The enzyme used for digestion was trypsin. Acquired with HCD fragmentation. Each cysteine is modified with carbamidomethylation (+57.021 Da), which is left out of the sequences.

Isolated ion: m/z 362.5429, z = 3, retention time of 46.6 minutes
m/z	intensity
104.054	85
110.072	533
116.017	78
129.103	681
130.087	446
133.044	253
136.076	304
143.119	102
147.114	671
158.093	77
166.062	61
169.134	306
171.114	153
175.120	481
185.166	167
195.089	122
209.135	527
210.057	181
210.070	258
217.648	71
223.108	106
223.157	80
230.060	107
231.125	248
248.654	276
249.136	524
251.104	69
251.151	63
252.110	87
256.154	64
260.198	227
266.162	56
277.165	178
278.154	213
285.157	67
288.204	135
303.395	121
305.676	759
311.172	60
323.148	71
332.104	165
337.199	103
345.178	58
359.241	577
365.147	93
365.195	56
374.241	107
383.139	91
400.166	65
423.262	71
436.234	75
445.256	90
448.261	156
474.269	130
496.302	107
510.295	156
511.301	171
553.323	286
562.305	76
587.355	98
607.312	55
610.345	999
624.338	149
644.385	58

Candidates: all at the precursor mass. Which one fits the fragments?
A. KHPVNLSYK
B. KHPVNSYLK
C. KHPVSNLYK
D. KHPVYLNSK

B, sequence KHPVNSYLK. Matched fragment ions of the b and y series: 4 for A, 6 for B, 4 for C and 3 for D.

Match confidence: very high
Peak labels: 110.072 -> imm. H; 129.103 -> y1-H2O; 130.087 -> y1-NH3; 136.076 -> imm. Y; 147.114 -> y1; 249.136 -> b2-NH3; 260.198 -> y2; 266.162 -> b2; 311.172 -> internal PVN; 365.147 -> internal NSY; 423.262 -> y3; 445.256 -> b4-NH3; 510.295 -> y4; 607.312 -> y5-NH3; 624.338 -> y5